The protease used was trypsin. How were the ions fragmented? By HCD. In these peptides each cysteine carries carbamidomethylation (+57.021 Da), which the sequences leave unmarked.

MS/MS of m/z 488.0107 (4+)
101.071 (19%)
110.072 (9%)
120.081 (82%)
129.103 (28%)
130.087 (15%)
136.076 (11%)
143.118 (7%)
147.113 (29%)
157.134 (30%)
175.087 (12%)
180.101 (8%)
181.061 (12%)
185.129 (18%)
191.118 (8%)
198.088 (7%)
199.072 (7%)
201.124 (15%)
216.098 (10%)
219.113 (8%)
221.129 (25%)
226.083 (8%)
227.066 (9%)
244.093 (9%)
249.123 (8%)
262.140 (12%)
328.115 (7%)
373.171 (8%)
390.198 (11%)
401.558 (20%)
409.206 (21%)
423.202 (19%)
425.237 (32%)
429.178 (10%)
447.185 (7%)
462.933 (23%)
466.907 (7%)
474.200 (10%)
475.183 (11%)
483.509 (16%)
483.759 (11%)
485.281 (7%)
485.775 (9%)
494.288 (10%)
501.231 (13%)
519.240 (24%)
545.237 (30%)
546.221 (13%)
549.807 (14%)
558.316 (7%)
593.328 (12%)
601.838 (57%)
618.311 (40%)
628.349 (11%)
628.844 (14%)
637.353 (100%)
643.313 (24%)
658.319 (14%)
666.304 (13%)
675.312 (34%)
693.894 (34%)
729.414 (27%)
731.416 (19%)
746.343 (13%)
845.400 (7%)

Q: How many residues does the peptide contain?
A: Residues: 18.

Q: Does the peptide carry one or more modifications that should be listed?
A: None.

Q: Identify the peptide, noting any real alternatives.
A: QDTFALASQQKAARAQSK
Probability: 99%

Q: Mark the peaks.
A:
101.071 a1
120.081 imm(F)
129.103 y1-H2O
130.087 y1-NH3
147.113 y1
157.134 internal AL-CO
185.129 internal AL
191.118 internal FA-CO
216.098 a2
219.113 internal FA
221.129 internal TF-CO
226.083 b2-H2O
227.066 b2-NH3
244.093 b2
249.123 internal TF
328.115 b3-NH3
401.558 y11+++
425.237 y12+++
462.933 y13+++
474.200 b4-H2O
475.183 b4-NH3
483.509 p-H2O++++
483.759 p-NH3++++
485.281 y9-H2O++
485.775 y9-NH3++
494.288 y9++
545.237 b5-H2O
546.221 b5-NH3
549.807 y10-NH3++
558.316 y10++
601.838 y11++
628.349 y12-H2O++
628.844 y12-NH3++
637.353 y12++
658.319 b6-H2O
693.894 y13++
729.414 y14++
731.416 y7

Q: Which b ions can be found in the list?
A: b2.

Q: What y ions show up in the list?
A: y1, y7, y9, y10, y11, y12, y13 and y14.

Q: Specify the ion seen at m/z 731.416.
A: The peak at m/z 731.416 is y7: the last 7 residues (AARAQSK), charge 1+.

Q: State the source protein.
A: 3-ketoacyl-CoA thiolase, peroxisomal (ACAA1, P09110), residues 199 to 216.